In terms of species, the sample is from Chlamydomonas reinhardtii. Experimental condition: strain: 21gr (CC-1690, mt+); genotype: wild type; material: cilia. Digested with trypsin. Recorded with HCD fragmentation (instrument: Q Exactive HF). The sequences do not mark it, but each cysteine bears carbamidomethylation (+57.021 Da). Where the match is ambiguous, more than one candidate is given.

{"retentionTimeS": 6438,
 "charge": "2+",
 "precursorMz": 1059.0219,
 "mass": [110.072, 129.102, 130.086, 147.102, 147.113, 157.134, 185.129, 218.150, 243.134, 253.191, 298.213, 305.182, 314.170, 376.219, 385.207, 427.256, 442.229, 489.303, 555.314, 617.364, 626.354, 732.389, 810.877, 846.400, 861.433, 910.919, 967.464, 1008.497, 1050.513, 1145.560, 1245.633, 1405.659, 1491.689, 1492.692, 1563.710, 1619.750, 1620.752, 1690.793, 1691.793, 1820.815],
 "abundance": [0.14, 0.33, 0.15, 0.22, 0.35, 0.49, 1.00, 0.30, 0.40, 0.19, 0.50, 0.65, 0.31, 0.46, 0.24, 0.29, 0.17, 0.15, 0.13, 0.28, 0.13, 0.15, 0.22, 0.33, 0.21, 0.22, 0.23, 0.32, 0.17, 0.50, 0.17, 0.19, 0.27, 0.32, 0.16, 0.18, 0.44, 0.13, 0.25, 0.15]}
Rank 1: ALIEAGASCVHFEDQLASAK
How sure: 99%
Modifications: only the fixed ones
Error: +1.6 ppm
Intensity explained: 75%
Bond coverage: 16 of 19
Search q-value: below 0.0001
Identified fragments: 110.072 imm. H | 129.102 y1-H2O | 130.086 y1-NH3 | 147.113 y1 | 157.134 a2 | 185.129 b2 | 218.150 y2 | 243.134 internal-IE | 298.213 b3 | 305.182 y3 | 314.170 internal-IEA | 376.219 y4 | 427.256 b4 | 489.303 y5 | 555.314 b6 | 617.364 y6 | 626.354 b7 | 732.389 y7 | 861.433 y8 | 1008.497 y9 | 1050.513 parent-NH3(2+) | 1145.560 y10 | 1491.689 y13 | 1492.692 y13 iso1 | 1619.750 y15 | 1690.793 y16 | 1691.793 y16 iso1